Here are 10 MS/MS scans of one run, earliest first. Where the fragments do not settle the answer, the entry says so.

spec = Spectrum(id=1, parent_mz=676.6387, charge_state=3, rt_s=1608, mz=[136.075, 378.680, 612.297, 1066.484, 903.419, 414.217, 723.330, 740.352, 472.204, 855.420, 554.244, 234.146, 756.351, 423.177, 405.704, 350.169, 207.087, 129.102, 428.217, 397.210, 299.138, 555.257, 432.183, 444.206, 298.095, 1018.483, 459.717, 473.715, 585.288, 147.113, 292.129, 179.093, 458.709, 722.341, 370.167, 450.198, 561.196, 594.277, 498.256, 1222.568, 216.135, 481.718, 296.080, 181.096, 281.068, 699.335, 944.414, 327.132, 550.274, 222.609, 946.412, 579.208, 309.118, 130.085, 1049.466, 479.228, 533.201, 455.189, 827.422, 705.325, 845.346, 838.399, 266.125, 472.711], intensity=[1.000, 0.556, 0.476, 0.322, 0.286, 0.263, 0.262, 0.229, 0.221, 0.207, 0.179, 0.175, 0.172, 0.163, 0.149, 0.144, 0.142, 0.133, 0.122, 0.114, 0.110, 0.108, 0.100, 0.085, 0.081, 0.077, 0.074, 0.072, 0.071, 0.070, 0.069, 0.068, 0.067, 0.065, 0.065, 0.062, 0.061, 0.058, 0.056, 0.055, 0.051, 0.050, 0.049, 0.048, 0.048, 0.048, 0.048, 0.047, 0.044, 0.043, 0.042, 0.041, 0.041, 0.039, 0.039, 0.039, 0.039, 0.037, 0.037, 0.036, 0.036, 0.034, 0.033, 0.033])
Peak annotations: 147.113 y1; 234.146 y2; 397.210 y3; 498.256 y4; 612.297 y6; 740.352 y7; 903.419 y8; 1066.484 y9; 1222.568 y11; 298.095 b2; 579.208 b5; 432.183 b8^2; 481.718 b9^2; 129.102 y1-H2O; 130.085 y1-NH3; 216.135 y2-H2O; 722.341 y7-H2O; 723.330 y7-NH3; 1049.466 y9-NH3; 561.196 b5-H2O; 845.346 b8-H2O; 423.177 b8-H2O^2; 944.414 b9-H2O; 472.711 b9-H2O^2; 554.244 b10-H2O^2; 266.125 internal-HAG; 292.129 internal-YQ; 299.138 internal-YY-CO; 327.132 internal-YY; 455.189 internal-YYQ; 136.075 Imm-Y
Best candidate: C[+57.0215]HAGH[+15.9949]LNGVYYQGGTYSK (70%)

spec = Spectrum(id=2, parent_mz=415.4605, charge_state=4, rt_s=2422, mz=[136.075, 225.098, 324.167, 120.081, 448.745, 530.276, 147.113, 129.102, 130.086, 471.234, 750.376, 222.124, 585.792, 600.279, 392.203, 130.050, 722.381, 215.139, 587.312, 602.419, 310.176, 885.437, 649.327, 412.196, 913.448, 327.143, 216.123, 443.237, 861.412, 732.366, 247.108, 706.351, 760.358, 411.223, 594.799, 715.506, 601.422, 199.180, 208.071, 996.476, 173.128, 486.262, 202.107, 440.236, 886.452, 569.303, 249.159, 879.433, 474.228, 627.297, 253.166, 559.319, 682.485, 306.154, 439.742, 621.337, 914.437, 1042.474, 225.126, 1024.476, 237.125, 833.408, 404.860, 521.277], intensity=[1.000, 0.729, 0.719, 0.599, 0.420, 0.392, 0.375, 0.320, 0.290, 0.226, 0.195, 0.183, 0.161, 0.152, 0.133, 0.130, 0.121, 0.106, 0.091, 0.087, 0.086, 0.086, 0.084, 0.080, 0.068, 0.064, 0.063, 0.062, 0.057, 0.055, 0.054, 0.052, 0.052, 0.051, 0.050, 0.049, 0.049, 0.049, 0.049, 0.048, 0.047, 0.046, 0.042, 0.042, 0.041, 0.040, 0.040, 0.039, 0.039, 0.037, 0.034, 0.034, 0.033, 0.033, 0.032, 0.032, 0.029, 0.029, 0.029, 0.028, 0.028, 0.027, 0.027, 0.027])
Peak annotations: 147.113 y1; 310.176 y2; 411.223 y3; 627.297 y5; 392.203 y6^2; 448.745 y7^2; 530.276 y8^2; 594.799 y9^2; 225.098 b2; 324.167 b3; 471.234 b4; 600.279 b5; 129.102 y1-H2O; 130.086 y1-NH3; 439.742 y7-H2O^2; 440.236 y7-NH3^2; 521.277 y8-H2O^2; 585.792 y9-H2O^2; 306.154 b3-H2O; 443.237 a4; 474.228 internal-RSET; 120.081 Imm-F; 136.075 Imm-Y
Best candidate: SHVFEYIRSETYK (99%)
Error: +1.7 ppm | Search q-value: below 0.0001 | Taxon: Homo sapiens

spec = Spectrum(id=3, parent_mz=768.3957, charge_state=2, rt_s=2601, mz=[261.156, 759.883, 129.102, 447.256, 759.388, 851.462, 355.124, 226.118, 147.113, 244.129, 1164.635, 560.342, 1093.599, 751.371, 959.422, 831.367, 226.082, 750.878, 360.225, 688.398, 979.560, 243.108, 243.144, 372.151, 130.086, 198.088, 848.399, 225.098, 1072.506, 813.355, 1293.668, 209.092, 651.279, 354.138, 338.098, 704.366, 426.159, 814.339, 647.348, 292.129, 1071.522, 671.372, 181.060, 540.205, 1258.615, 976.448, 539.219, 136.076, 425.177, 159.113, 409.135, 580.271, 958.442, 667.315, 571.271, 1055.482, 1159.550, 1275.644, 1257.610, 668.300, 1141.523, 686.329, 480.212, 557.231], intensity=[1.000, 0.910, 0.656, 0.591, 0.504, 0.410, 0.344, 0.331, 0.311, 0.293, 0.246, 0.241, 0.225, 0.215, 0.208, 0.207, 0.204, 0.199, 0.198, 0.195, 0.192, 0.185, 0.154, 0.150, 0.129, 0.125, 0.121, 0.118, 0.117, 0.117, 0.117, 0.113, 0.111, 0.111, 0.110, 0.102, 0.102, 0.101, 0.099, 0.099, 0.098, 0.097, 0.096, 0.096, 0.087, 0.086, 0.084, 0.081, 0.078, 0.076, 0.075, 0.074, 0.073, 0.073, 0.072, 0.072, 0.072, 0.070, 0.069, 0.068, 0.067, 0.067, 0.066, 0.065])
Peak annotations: 147.113 y1; 261.156 y2; 360.225 y3; 447.256 y4; 560.342 y5; 688.398 y6; 851.462 y7; 979.560 y8; 1093.599 y9; 1164.635 y10; 1293.668 y11; 647.348 y11^2; 704.366 y12^2; 243.108 b2; 372.151 b3; 557.231 b5; 848.399 b7; 976.448 b8; 1275.644 b11; 129.102 y1-H2O; 130.086 y1-NH3; 243.144 y2-H2O; 244.129 y2-NH3; 671.372 y6-NH3; 225.098 b2-H2O; 226.082 b2-NH3; 354.138 b3-H2O; 355.124 b3-NH3; 425.177 b4-H2O; 426.159 b4-NH3; 539.219 b5-H2O; 540.205 b5-NH3; 667.315 b6-H2O; 668.300 b6-NH3; 831.367 b7-NH3; 958.442 b8-H2O; 959.422 b8-NH3; 480.212 b8-NH3^2; 1071.522 b9-H2O; 1072.506 b9-NH3; 1159.550 b10-NH3; 580.271 b10-NH3^2; 1257.610 b11-H2O; 1258.615 b11-NH3; 686.329 b12-H2O^2; 759.388 precursor-H2O^2; 759.883 precursor-NH3^2; 292.129 internal-YQ; 136.076 Imm-Y
Best candidate: QNEANKYQISVNK (99%)
Error: +1.9 ppm | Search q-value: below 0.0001 | Taxon: Homo sapiens

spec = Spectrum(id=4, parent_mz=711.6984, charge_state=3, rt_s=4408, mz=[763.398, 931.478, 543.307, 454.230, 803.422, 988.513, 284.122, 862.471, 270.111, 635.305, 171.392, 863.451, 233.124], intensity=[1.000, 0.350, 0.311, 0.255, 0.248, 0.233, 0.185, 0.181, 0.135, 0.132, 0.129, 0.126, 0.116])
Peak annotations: 763.398 y7; 862.471 y8; 543.307 b5; 803.422 b7; 931.478 b8; 988.513 b9; 270.111 internal-GPD; 284.122 internal-PDA; 454.230 internal-PGALD
Best candidate: IARMAPYQGPDAVPGALDYK (90%)
Error: +0.4 ppm | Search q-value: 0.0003 | Taxon: Homo sapiens

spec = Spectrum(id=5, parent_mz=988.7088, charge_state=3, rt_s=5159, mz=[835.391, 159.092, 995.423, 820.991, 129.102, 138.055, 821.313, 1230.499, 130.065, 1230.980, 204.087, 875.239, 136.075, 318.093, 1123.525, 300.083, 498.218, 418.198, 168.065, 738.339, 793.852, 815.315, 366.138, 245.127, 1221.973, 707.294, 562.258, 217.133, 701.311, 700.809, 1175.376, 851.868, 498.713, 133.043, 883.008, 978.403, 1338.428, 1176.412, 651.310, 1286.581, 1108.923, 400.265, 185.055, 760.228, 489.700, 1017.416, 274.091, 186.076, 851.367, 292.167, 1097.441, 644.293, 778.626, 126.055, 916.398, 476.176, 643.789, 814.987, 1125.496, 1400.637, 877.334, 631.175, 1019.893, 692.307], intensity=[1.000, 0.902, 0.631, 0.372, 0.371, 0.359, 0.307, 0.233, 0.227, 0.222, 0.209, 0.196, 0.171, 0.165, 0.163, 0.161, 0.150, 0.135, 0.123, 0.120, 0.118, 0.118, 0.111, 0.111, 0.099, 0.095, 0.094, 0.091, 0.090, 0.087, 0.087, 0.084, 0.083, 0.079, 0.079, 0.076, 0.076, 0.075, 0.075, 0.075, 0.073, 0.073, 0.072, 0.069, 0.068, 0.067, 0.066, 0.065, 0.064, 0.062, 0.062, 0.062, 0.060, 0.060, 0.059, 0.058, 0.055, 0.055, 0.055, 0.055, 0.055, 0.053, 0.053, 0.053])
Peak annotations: 651.310 y5; 738.339 y6; 835.391 y7; 418.198 y7^2; 995.423 y8; 498.218 y8^2; 1123.525 y9; 562.258 y9^2; 1286.581 y10; 643.789 y10^2; 1400.637 y11; 700.809 y11^2; 793.852 y12^2; 851.367 y13^2; 1108.923 y17^2; 1230.980 y19^2; 883.008 y20^3; 318.093 b3; 129.102 y1-H2O; 978.403 y8-NH3; 489.700 y8-NH3^2; 692.307 y11-NH3^2; 1019.893 y16-H2O^2; 1221.973 y19-H2O^2; 185.055 b2-H2O; 300.083 b3-H2O; 217.133 internal-PF-CO; 245.127 internal-PF; 292.167 internal-YK; 631.175 internal-PFC[+57.0215]SD[+23.9581]; 133.043 Imm-C(cam); 136.075 Imm-Y; 159.092 Imm-W; 644.293 y10^2 iso1; 701.311 y11^2 iso1; 851.868 y13^2 iso1
Best candidate: DSDWPFC[+57.0215]SDEDWNYKC[+57.0215]PSGC[+57.0215]RMK and an aluminium ion in place of three protons (+23.958 Da), position not fixed by the fragments (90%)
Taxon: Homo sapiens

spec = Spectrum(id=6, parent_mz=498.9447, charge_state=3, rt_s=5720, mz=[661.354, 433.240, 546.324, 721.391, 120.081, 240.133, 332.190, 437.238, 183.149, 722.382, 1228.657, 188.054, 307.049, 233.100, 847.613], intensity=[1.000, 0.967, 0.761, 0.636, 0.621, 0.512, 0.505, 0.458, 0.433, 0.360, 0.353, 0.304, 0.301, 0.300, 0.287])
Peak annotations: 332.190 y3; 433.240 y4; 546.324 y5; 661.354 y6; 437.238 b4; 721.391 b7; 183.149 a2
Best candidate: LPPELGNLDLTGQK (90%)
Error: +2.2 ppm | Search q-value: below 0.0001 | Taxon: Homo sapiens

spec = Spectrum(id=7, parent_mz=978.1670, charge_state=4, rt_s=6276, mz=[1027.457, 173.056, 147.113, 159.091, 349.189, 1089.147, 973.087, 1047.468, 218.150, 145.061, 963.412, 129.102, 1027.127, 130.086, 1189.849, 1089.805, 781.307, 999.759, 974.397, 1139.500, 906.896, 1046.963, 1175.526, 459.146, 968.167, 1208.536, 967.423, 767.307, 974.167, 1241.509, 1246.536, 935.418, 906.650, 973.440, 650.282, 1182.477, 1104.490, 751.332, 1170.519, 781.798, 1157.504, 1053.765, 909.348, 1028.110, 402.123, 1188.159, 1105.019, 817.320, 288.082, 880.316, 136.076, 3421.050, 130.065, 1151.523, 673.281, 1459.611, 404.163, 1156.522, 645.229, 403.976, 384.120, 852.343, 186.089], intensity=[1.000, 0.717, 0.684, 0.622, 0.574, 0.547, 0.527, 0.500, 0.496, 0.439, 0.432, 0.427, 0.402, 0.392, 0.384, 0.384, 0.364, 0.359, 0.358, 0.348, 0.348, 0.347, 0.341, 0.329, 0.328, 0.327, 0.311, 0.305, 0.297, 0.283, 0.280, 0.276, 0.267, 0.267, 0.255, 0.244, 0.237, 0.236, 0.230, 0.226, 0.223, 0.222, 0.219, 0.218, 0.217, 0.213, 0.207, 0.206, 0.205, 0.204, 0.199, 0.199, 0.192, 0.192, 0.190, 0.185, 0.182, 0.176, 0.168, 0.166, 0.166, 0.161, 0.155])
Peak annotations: 147.113 y1; 218.150 y2; 349.189 y3; 751.332 y6; 1156.522 y10; 1046.963 y17^2; 1139.500 y19^2; 1027.127 y25^3; 1089.147 y26^3; 1246.536 y31^3; 173.056 b1; 288.082 b2; 402.123 b4; 459.146 b5; 645.229 b6; 781.307 b12^2; 852.343 b14^2; 909.348 b15^2; 1053.765 b26^3; 129.102 y1-H2O; 130.086 y1-NH3; 384.120 b4-H2O; 145.061 a1; 186.089 internal-AN; 136.076 Imm-Y; 159.091 Imm-W; 1027.457 y25^3 iso1; 1047.468 y17^2 iso1
Best candidate: [+43.0058]-EDGGGWWYNRC[+57.0215]HAANPNGRYYWGGQYTWDMAK (40%)

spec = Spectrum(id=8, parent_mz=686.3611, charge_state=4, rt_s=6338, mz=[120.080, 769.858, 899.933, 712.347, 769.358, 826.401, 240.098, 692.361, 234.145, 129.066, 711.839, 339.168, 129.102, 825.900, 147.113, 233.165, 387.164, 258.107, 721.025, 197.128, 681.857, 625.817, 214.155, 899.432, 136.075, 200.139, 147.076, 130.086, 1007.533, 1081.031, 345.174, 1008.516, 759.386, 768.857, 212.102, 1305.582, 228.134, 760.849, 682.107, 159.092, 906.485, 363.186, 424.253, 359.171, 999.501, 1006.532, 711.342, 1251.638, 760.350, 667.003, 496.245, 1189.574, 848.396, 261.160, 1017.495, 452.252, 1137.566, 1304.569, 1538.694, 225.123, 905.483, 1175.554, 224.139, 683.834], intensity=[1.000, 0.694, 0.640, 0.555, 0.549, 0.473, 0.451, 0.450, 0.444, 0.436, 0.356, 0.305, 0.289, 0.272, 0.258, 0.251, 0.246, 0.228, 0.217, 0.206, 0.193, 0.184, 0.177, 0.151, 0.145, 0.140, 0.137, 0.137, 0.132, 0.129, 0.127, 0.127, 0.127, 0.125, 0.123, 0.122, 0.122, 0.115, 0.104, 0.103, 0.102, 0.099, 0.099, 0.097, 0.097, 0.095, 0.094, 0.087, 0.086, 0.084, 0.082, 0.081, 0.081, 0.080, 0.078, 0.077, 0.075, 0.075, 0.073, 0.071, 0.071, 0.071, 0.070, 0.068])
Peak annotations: 147.113 y1; 496.245 y4; 692.361 y6; 999.501 y18^2; 1081.031 y19^2; 721.025 y19^3; 1137.566 y20^2; 129.102 y1-H2O; 130.086 y1-NH3; 899.432 y8-NH3; 224.139 b2-H2O; 225.123 b2-NH3; 339.168 b3-NH3; 452.252 b4-NH3; 905.483 b16-NH3^2; 214.155 a2; 681.857 precursor-H2O^4; 682.107 precursor-NH3^4; 387.164 internal-RDD; 120.080 Imm-F; 136.075 Imm-Y
Best candidate: QLNLLYVQARDDILNGSHPVSFDK (90%)
Error: +0.6 ppm | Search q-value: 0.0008 | Taxon: Homo sapiens

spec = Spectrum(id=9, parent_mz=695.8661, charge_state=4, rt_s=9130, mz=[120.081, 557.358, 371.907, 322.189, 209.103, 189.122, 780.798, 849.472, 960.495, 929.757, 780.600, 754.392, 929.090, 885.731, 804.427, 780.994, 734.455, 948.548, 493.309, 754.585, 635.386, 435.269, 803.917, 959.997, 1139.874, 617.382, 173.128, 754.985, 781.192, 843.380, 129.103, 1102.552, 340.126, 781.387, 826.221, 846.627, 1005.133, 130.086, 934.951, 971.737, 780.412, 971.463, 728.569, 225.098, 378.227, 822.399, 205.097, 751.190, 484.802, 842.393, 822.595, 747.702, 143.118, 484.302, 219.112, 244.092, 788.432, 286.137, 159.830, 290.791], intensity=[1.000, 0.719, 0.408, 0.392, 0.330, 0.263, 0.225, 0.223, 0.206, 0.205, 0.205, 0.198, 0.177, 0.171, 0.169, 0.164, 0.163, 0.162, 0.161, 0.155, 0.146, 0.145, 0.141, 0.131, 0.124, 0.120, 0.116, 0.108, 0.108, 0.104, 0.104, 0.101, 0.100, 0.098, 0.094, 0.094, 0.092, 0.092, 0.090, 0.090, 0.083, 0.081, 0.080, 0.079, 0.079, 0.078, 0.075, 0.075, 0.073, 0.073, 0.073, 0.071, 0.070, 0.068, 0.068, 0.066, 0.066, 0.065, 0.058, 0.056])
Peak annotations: 189.122 y2; 209.103 b2; 322.189 b3; 435.269 b4; 635.386 b6; 734.455 b7; 849.472 b8; 948.548 b9; 803.917 b15^2; 959.997 b18^2; 1102.552 b21^2; 617.382 b6-H2O; 244.092 internal-EGG; 286.137 internal-IGD; 120.081 Imm-F; 960.495 b18^2 iso1
Best candidate: AHLLSLVDVMQREGGPSQIGDALGFAV (90%)
Error: +0.9 ppm | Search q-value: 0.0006 | Taxon: Homo sapiens

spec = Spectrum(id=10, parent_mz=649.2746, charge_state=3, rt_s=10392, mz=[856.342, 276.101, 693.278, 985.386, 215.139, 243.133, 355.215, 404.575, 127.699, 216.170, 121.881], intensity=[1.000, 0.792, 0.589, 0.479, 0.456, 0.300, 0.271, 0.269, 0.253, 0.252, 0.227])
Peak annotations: 276.101 y2; 693.278 y5; 856.342 y6; 985.386 y7; 243.133 b2; 215.139 a2
Best candidate: LESDVSAQMEYC[+57.0215]RTPC[+57.0215] (90%)
Error: +0.2 ppm | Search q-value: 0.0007 | Taxon: Homo sapiens

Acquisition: The specimen is from Homo sapiens. The sample: material: L-PRF conditioned medium; extract: conditioned medium, 3 kDa ultrafiltration. The peptides result from digestion with trypsin. Instrument and fragmentation method: LTQ Orbitrap Elite, HCD.